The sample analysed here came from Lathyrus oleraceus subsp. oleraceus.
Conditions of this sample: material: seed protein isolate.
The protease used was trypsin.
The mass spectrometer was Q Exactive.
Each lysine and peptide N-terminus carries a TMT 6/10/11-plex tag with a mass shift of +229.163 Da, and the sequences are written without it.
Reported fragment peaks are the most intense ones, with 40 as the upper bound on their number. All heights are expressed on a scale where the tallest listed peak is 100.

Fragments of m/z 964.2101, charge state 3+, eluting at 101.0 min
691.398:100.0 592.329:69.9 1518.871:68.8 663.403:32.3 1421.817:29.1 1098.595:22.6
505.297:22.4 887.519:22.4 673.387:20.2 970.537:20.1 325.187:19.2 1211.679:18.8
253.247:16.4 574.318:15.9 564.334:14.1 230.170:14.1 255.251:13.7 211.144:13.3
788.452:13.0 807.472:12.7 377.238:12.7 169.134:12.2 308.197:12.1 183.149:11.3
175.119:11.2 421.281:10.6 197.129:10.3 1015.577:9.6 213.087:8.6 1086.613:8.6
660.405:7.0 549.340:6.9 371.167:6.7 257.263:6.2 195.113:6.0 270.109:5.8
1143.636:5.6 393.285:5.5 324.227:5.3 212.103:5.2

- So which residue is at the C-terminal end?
  It is arginine (R).

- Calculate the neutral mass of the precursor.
  Result 2889.608 Da; calc: (m/z − 1.00728) × 3.

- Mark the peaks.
  175.119 is y1 +R; 660.405 is y6; 807.472 is y7 +F; 970.537 is y8 +Y; 1098.595 is y9 +Q; 1211.679 is y10 +L; 1421.817 is y12 +PL; 1518.871 is y13 +P; 377.238 is b1 +F; 505.297 is b2 +Q; 592.329 is b3 +S; 691.398 is b4 +V; 788.452 is b5 +P; 887.519 is b6 +V; 1015.577 is b7 +Q; 1086.613 is b8 +A; 1143.636 is b9 +G; 574.318 is b3-H2O; 673.387 is b4-H2O; 564.334 is a3; 663.403 is a4; 169.134 is int(VP-CO); 183.149 is int(PL-CO); 195.113 is int(PP); 197.129 is int(VP); 211.144 is int(PL); 308.197 is int(PPL); 324.227 is int(PLL); 325.187 is int(PVQ); 421.281 is int(PPLL); 549.340 is int(PPLLQ); 230.170 is cleaved tag

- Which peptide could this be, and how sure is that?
  1. FQSVPVQAGQTPPLLQYFGTLLTR	0.99